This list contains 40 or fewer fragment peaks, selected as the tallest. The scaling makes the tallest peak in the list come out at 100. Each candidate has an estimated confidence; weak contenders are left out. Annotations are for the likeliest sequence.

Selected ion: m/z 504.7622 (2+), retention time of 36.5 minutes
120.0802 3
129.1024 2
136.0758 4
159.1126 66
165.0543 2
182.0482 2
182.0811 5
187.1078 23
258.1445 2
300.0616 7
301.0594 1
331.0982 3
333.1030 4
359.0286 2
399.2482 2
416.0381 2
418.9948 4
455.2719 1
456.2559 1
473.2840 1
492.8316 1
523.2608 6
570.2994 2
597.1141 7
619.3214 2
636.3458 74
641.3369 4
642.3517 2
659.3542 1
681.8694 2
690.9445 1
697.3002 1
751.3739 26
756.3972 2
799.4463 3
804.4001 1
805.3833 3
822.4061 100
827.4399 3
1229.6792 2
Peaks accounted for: 182.08: y1 +Y, 523.26: y4 +RNA, 636.35: y5 +I, 751.37: y6 +D, 822.41: y7 +A, 187.11: b2 +SV, 258.14: b3 +A, 642.35: b6 +DIR, 756.40: b7 +N, 827.44: b8 +A, 619.32: y5-NH3, 804.40: y7-H2O, 805.38: y7-NH3, 159.11: a2, 799.45: a8, 455.27: int. IRNA, 456.26: int. ADIR, 136.08: Y immonium
Assignment: SVADIRNAY - high
PTMs: none
Formula: C43H69N13O15
Precursor error: +6.2 ppm
Matched intensity: 85%
Cleavages seen: 7 of 8
Protein match: WD repeat- and FYVE domain-containing protein 4 (WDFY4, Q6ZS81)
Organism: Homo sapiens

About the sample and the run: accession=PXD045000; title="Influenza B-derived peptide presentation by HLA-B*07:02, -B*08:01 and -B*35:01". The sample under study is from Homo sapiens. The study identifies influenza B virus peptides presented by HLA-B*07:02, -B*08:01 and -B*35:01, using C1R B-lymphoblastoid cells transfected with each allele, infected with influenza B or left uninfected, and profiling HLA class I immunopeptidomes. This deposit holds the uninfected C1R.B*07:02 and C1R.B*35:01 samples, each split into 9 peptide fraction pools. The analysis was done without digesting the sample with a protease. Tandem mass spectra were obtained on Q Exactive.